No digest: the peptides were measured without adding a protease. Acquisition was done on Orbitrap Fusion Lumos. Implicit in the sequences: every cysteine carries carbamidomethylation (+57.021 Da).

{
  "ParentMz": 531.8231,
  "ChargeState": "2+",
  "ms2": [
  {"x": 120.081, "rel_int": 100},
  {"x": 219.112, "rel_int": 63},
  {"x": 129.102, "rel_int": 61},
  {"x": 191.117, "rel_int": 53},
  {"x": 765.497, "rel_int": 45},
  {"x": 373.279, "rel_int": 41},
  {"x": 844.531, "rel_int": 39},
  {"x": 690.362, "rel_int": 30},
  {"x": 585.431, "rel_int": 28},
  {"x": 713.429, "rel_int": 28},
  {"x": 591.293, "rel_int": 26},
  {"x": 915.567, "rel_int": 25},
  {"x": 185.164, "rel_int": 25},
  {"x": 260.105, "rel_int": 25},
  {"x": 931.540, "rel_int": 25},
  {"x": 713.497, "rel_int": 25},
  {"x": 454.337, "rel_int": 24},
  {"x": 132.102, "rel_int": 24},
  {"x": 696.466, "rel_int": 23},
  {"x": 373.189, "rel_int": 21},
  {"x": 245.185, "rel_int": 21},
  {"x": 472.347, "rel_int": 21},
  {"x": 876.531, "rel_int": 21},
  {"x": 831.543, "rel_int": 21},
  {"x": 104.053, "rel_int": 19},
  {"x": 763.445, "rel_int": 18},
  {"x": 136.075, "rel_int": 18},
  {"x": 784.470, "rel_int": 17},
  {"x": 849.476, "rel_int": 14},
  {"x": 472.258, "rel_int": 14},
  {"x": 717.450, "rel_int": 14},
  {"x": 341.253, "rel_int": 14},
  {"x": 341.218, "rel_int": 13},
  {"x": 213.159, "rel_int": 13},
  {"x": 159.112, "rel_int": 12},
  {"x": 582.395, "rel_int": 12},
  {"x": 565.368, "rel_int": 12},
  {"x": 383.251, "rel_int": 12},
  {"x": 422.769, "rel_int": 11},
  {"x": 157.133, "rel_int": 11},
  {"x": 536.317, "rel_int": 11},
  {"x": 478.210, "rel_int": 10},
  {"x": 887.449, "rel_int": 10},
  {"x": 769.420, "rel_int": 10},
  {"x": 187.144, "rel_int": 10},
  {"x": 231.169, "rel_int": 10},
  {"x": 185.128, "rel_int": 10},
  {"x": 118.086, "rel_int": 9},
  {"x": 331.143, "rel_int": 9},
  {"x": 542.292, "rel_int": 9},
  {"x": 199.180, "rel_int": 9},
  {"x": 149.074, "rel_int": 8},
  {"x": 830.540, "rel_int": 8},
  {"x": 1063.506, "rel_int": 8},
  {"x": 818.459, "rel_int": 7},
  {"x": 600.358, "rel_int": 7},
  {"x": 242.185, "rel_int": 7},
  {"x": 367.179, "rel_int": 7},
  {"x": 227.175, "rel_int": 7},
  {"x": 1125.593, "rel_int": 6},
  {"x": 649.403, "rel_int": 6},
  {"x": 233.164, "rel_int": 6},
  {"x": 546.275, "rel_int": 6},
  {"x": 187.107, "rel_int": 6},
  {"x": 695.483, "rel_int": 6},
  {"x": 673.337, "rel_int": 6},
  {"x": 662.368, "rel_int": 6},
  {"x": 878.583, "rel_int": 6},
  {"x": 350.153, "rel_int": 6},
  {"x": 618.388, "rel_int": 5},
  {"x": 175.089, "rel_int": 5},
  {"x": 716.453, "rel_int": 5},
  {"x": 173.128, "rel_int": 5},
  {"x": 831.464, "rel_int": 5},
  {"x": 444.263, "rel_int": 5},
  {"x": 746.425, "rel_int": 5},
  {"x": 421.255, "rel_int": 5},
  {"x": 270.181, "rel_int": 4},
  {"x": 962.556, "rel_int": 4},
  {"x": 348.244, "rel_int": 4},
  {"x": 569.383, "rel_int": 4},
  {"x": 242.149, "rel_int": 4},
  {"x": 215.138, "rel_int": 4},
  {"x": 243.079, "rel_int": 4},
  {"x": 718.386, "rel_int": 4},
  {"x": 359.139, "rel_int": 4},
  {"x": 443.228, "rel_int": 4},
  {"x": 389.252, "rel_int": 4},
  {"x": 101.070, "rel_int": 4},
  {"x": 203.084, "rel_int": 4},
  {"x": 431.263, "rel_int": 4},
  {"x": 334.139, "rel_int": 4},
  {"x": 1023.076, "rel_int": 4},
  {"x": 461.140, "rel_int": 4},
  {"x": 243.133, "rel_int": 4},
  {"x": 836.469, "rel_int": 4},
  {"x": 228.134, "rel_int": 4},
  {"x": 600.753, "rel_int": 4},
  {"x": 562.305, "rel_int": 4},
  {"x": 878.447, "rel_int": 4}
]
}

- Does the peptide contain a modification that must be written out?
  Negative.

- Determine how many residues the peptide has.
  The peptide has 9 residues.

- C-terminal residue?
  L/I (leucine or isoleucine).

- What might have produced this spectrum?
  FAMQLVKIL, probability 99%

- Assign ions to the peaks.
  120.081	imm(F)
219.112	b2
191.117	a2
373.279	y3
844.531	y7
690.362	b6
585.431	y5
591.293	b5
915.567	y8
185.164	internal-LV-CO
260.105	internal-MQ
931.540	b8
713.497	y6
454.337	y4-H2O
132.102	y1
696.466	y6-NH3
373.189	internal-MQL
245.185	y2
472.347	y4
104.053	imm(M)
472.258	internal-MQLV
341.253	internal-LVK
341.218	internal-QLV
213.159	internal-LV
422.769	y7²⁺
478.210	b4
331.143	internal-AMQ
818.459	b7
242.185	internal-KI
227.175	y2-H2O
673.337	b6-NH3
662.368	a6
350.153	b3
175.089	internal-AM-CO
242.149	internal-QL
101.070	imm(Q)
203.084	internal-AM